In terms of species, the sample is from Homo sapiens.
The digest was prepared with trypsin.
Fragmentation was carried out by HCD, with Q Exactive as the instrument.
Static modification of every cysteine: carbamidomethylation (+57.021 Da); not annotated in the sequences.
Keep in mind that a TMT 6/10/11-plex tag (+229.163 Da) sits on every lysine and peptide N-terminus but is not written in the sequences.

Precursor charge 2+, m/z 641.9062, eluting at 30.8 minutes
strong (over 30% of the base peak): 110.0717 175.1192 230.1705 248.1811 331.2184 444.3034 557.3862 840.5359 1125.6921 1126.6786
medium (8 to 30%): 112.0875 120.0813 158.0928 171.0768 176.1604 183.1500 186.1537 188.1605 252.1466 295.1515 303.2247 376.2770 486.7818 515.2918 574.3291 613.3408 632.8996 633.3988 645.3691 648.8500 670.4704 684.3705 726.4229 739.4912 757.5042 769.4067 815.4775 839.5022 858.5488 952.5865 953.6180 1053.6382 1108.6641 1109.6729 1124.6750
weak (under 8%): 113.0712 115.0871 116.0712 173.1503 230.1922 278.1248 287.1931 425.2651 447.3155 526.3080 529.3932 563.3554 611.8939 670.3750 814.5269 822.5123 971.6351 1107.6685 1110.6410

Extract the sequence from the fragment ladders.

Taking the precursor at m/z 641.9062 with its charge of 2+, we get a neutral mass of 1281.798 Da.

y-ion ladder, read starting at the C-terminus, from H2O plus a proton (19.018):
y1 175.1192: +156.1014 = R
y3 425.2651: +250.1459 = a gap consistent with H + L/I
y4 526.3080: +101.0429 = T
y5 613.3408: +87.0328 = S
y6 726.4229: +113.0821 = L/I
y7 839.5022: +113.0793 = L/I
y8 952.5865: +113.0843 = L/I
Gap between the last y ion and the whole peptide (MH+): 330.22 = T with the terminal +229.16

For the b series, read from the N-terminus and start from a proton (1.007):
b1 331.2184: +330.2111 = T with the terminal +229.16
b2 444.3034: +113.0850 = L/I
b3 557.3862: +113.0828 = L/I
b4 670.4704: +113.0842 = L/I
b5 757.5042: +87.0338 = S
b6 858.5488: +101.0446 = T
b7 971.6351: +113.0863 = L/I
Difference between MH+ less water and the last b ion: 293.16 = a gap consistent with H + R

Given the precursor mass, the b ion at 971.6351 and the y ion at 175.1192 break bonds that are 137.06 apart: H

Match = TLLISTLHR, mass (calc.) = 1281.797 Da. The mass differences alone cannot distinguish L from I.

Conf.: firm, 99%
Identified fragments:
imm. H 110.0717
imm. R-NH3 112.0875
y1-NH3 158.0928
y1 175.1192
whole tag 230.1705
y2-NH3 295.1515
a1 303.2247
b1 331.2184
y3 425.2651
b2 444.3034
y4 526.3080
a3 529.3932
b3 557.3862
y5 613.3408
parent-H2O++ 632.8996
parent-NH3++ 633.3988
b4 670.4704
y6 726.4229
b5-H2O 739.4912
b5 757.5042
y7 839.5022
b6-H2O 840.5359
b6 858.5488
y8 952.5865
b7-H2O 953.6180
b7 971.6351